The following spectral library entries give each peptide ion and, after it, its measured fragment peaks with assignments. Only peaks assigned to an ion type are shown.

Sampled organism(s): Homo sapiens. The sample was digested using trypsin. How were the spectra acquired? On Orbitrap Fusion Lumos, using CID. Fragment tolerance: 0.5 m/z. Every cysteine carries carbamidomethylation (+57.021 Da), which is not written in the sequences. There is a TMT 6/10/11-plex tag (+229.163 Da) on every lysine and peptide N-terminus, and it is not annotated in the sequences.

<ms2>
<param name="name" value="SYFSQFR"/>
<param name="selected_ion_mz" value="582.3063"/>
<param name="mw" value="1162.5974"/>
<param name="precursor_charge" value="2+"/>
<mz_array>305.20 317.23 480.30 537.39 573.36 627.44 684.51 714.44 824.49 842.48 847.49 989.58</mz_array>
<intensity_array>13 14 20 13 100 41 27 27 17 76 28 34</intensity_array>
<assignment>"y2-NH3" "b1" "b2" "y4" "precursor-H2O^2+" "b3" "y5" "b4" "b5-H2O" "b5" "y6" "b6"</assignment>
</ms2>
Assignment confidence: 99%

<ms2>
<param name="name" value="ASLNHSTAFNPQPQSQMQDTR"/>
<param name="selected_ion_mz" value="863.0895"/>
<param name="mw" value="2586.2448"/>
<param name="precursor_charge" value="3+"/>
<mz_array>276.21 461.99 470.82 497.52 506.61 546.02 580.16 615.47 637.19 650.38 658.65 685.68 740.83 749.78 752.54 969.96 1090.65 1091.61 1157.03 1158.76 1159.74 1272.80 1315.71 1316.70 1429.73</mz_array>
<intensity_array>8 17 6 23 20 11 18 11 100 8 30 13 9 69 7 6 71 55 25 10 9 22 39 37 8</intensity_array>
<assignment>"y2" "b7-H2O^2+" "b7^2+" "y8^2+ or b8-H2O^2+" "b8^2+" "y9^2+" "b9^2+" "b4" "b10^2+" "y5" "y11^2+" "b11^2+" "b12-H2O^2+ or b12-NH3^2+" "b12^2+" "b5" "b16^2+" "y9" "y9 M+1" "b19^2+" "b9" "b9 M+1" "b10" "y11" "y11 M+1" "y12"</assignment>
</ms2>
Assignment confidence: 99%

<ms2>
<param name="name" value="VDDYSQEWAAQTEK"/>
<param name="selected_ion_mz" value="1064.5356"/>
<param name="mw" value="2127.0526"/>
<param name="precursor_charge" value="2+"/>
<mz_array>376.29 444.29 505.37 559.39 606.45 717.49 722.43 734.54 805.53 809.49 876.60 919.50 937.54 1038.64 1055.80 1066.63 1191.70 1224.66 1252.69 1302.68 1319.74 1323.71 1394.78 1406.82 1522.72 1569.87 1570.87 1623.81 1666.91 1684.88 1734.87 1752.85 1799.90</mz_array>
<intensity_array>22 29 12 82 28 8 19 20 48 15 47 8 29 12 22 8 25 10 46 7 15 52 37 32 26 100 10 9 10 39 7 24 25</intensity_array>
<assignment>"y1" "b2" "y2" "b3" "y3" "y4-NH3" "b4" "y4" "y5" "b5" "y6" "b6-H2O" "b6" "a7" "precursor-H2O^2+" "b7" "y8" "a8" "b8" "y9-NH3" "y9" "b9" "b10" "y10" "b11" "y11" "y11 M+1" "b12" "y12-H2O" "y12" "b13-H2O" "b13" "y13"</assignment>
</ms2>
Assignment confidence: 99%